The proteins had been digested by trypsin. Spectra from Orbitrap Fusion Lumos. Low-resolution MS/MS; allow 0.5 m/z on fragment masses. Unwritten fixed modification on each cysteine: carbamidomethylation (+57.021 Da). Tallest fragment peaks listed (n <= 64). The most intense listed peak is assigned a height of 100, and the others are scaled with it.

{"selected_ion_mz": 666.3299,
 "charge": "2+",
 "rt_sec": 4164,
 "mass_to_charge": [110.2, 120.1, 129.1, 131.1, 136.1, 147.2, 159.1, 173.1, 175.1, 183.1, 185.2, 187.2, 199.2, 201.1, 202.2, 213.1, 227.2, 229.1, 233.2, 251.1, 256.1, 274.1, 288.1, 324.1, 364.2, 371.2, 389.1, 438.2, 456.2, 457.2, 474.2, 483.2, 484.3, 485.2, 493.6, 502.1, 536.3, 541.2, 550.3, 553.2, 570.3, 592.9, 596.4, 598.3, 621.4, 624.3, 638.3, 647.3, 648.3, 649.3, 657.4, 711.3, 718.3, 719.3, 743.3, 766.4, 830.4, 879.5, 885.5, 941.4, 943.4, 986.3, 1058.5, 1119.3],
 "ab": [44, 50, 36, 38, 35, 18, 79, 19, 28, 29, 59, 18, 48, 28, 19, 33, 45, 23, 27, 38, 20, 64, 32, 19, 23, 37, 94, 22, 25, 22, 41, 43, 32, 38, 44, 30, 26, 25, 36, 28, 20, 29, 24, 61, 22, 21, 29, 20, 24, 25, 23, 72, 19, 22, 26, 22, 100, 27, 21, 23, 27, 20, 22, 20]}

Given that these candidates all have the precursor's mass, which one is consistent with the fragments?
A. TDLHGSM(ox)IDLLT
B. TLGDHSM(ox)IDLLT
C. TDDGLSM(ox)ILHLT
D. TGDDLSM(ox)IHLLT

TGDDLSM(ox)IHLLT, option D. b and y ions that find a matching peak: 6 for A, 5 for B, 10 for C and 15 for D.

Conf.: firm
Ions assigned: {"Imm-H": 110.2, "y1": 120.1, "a2": 131.1, "b2": 159.1, "y2": 233.2, "b3-H2O": 256.1, "b3": 274.1, "b4-H2O": 371.2, "b4": 389.1, "a5": 474.2, "y4": 483.2, "b5": 502.1, "b10++": 550.3, "y5": 596.4, "prec-H2O++": 657.4, "b7-H2O": 718.3, "y6": 743.3, "y7": 830.4, "y8": 943.4, "b9": 986.3, "y9": 1058.5}